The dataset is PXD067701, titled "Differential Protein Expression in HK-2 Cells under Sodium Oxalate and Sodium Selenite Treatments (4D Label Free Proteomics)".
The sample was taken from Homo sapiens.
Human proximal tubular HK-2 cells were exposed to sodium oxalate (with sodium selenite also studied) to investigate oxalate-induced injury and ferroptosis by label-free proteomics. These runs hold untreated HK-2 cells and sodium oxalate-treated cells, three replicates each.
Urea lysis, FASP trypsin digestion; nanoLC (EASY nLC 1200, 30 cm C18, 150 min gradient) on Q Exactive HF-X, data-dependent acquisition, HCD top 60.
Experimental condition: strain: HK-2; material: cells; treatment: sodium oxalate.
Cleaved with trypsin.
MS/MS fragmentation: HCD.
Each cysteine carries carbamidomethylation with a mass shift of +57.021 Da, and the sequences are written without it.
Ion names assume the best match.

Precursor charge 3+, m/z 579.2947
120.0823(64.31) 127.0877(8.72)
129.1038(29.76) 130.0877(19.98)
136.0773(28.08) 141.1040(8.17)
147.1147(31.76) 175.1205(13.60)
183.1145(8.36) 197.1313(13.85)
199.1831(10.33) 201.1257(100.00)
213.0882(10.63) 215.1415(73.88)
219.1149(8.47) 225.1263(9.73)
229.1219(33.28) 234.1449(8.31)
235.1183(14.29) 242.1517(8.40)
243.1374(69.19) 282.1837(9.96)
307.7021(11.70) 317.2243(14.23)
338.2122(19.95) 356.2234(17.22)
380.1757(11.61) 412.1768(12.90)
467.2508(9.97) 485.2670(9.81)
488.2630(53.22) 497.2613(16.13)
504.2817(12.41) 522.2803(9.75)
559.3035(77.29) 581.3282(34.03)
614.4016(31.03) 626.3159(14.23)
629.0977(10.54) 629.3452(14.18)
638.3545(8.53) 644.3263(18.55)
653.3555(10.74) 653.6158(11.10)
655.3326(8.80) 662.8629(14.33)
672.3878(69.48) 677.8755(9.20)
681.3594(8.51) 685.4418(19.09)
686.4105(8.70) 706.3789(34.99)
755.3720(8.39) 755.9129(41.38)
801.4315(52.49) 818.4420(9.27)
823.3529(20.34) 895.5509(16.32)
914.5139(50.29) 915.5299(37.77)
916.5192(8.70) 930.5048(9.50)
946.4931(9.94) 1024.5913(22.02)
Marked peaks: 147.1147: y1, 638.3545: y5, 235.1183: b2, 644.3263: b5, 129.1038: y1-H2O, 130.0877: y1-NH3, 380.1757: b3-H2O, 626.3159: b5-H2O, 120.0823: imm F, 136.0773: imm Y
What it could be:
* HPYVFPDGNANTYIK (fairly high, 90%)
Modifications: none
Molecular formula: C81H114N20O23
Monoisotopic mass: 1734.8366 Da
Precursor error: +14.8 ppm
Cleavages seen: 4 of 14
Measured neutral mass: 1734.862 Da